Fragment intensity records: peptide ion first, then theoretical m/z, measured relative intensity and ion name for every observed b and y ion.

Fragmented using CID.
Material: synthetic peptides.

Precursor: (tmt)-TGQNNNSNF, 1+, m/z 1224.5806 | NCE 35
388.239 [0.03](b2+) 516.298 [0.15](b3+) 630.341 [0.20](b4+) 709.290 [0.02](y6+) 744.384 [0.22](b5+) 837.349 [0.02](y7+) 858.427 [0.48](b6+) 894.370 [0.04](y8+) 945.459 [0.37](b7+) 1059.502 [1.00](b8+)

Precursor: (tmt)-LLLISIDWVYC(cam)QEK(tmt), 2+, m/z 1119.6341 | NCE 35
343.254 [0.08](b1+) 376.276 [0.21](y1+) 456.338 [0.38](b2+) 505.318 [0.13](y2+) 569.422 [0.63](b3+) 682.506 [0.22](b4+) 769.539 [0.16](b5+) 793.408 [0.19](y4+) 882.623 [0.57](b6+) 956.471 [0.49](y5+)
997.649 [0.48](b7+) 1055.539 [1.00](y6+) 1183.729 [0.21](b8+) 1241.619 [0.36](y7+) 1282.797 [0.10](b9+) 1356.646 [0.16](y8+) 1445.861 [0.06](b10+) 1469.730 [0.25](y9+) 1556.762 [0.36](y10+) 1605.891 [0.10](b11+)
1669.846 [0.08](y11+) 1733.950 [0.06](b12+) 1782.930 [0.10](y12+) 1862.992 [0.08](b13+) 1896.014 [0.13](y13+)

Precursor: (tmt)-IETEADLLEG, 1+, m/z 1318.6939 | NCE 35
472.297 [0.11](b2+) 546.277 [0.02](y5+) 573.345 [0.08](b3+) 702.387 [0.25](b4+) 746.357 [0.02](y7+) 773.424 [0.17](b5+) 888.451 [1.00](b6+) 1001.535 [0.49](b7+) 1114.619 [0.28](b8+) 1243.662 [0.09](b9+)

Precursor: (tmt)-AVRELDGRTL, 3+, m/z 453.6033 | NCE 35
233.150 [0.02](y2+) 278.692 [0.13](b3++) 301.207 [0.04](b1+) 343.213 [0.11](b4++) 389.251 [0.03](y3+) 400.276 [0.23](b2+) 402.217 [0.03](y7++) 446.272 [0.31](y4+) 457.269 [1.00](b6++) 485.780 [0.05](b7++)
529.801 [0.02](y9++) 556.377 [0.09](b3+) 561.299 [0.20](y5+) 563.830 [0.02](b8++) 674.383 [0.07](y6+) 803.426 [0.04](y7+)

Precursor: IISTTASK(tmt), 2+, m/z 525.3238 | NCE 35
227.175 [0.09](b2+) 314.207 [0.03](b3+) 318.200 [0.02](y4++) 368.724 [0.01](y5++) 376.276 [0.26](y1+) 412.240 [0.05](y6++) 415.255 [0.04](b4+) 463.308 [0.43](y2+) 468.782 [0.02](y7++) 516.303 [1.00](b5+)
534.345 [0.28](y3+) 587.340 [0.19](b6+) 635.393 [0.10](y4+) 674.372 [0.07](b7+) 736.440 [0.05](y5+) 823.472 [0.23](y6+)

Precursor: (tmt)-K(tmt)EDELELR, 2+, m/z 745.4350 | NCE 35
288.203 [0.36](y2+) 417.246 [0.01](y3+) 480.774 [0.03](b4++) 530.330 [0.21](y4+) 537.316 [0.03](b5++) 587.428 [0.10](b1+) 601.837 [0.15](b6++) 658.379 [0.22](b7++) 659.372 [0.78](y5+) 716.471 [0.17](b2+)
774.399 [0.13](y6+) 831.498 [1.00](b3+) 903.442 [0.06](y7+) 960.540 [0.17](b4+) 1073.624 [0.07](b5+) 1202.667 [0.74](b6+) 1315.751 [0.19](b7+)

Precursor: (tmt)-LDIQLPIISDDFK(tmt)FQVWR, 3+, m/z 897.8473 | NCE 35
343.254 [0.09](b1+) 361.198 [0.05](y2+) 458.281 [0.54](b2+) 460.267 [0.05](y3+) 546.829 [0.03](y6++) 571.365 [0.18](b3+) 588.325 [0.07](y4+) 620.364 [1.00](y7++) 677.877 [0.78](y8++) 699.424 [0.52](b4+)
735.394 [0.24](y5+) 778.907 [0.11](y10++) 812.508 [0.65](b5+) 835.449 [0.12](y11++) 909.561 [0.03](b6+) 940.517 [0.36](y13++) 979.074 [0.09](b13++) 997.059 [0.29](y14++) 1022.645 [0.15](b7+) 1052.608 [0.22](b14++)
1061.088 [0.20](y15++) 1092.652 [0.04](y6+) 1116.638 [0.23](b15++) 1117.630 [0.86](y16++) 1135.729 [0.11](b8+) 1166.172 [0.32](b16++) 1175.144 [0.36](y17++) 1222.761 [0.09](b9+) 1239.720 [0.10](y7+) 1259.212 [0.29](b17++)
1337.788 [0.29](b10+) 1354.747 [0.10](y8+) 1452.815 [0.30](b11+) 1469.774 [0.04](y9+) 1556.806 [0.12](y10+) 1599.883 [0.01](b12+) 1669.890 [0.05](y11+) 1880.027 [0.11](y13+) 1993.111 [0.01](y14+)